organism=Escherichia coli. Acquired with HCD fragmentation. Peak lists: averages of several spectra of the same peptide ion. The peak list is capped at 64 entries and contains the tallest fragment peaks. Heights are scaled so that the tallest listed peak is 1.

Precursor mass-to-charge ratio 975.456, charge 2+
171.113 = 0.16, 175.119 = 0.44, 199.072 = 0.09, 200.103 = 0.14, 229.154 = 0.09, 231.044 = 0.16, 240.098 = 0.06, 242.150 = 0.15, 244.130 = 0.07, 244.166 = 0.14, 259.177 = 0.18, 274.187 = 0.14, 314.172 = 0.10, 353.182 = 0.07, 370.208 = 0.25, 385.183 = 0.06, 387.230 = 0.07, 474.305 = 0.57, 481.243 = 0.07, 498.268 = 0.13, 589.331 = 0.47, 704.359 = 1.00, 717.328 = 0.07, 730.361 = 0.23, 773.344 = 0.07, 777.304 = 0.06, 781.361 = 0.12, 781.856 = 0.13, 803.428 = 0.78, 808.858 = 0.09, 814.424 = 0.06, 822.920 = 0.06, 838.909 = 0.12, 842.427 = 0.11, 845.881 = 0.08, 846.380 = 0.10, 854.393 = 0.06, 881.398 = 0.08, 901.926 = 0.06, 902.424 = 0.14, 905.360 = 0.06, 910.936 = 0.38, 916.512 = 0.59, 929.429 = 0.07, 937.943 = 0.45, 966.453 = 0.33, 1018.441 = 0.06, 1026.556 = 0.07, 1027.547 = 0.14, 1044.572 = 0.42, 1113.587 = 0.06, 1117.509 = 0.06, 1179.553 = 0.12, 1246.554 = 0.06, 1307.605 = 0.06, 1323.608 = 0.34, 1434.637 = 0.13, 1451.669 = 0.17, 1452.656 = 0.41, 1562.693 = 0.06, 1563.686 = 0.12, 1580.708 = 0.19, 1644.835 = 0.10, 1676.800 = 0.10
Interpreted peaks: y1 (175.119), y2 (274.187), y4 (474.305), y5 (589.331), y6 (704.359), y7 (803.428), y8 (916.512), y9 (1044.572), y10 (1452.656), y11 (1580.708), b2 (171.113), b3 (242.150), b4 (370.208), b5 (498.268), b9 (1246.554), y9-H2O (1026.556), y9-NH3 (1027.547), y10-H2O (1434.637), y11-H2O (1562.693), y11-H2O++ (781.856), y12-H2O++ (845.881), y12-NH3++ (846.380), y13-H2O++ (881.398), b4-NH3 (353.182), b5-NH3 (481.243), p-H2O++ (966.453), internal AQ (200.103), internal GAQQ (385.183)
Candidates: {"LGAQQC(+305.07)QLVDDSLVR": 0.99}
Mods: glutathionylation on C6 | Cleavages seen: 12 of 14 | From protein: CTP synthase (pyrG, P0A7E5) | Position in protein: 441-455 | Species: Escherichia coli | Stretches of unproven order: L1-G2, S12-L13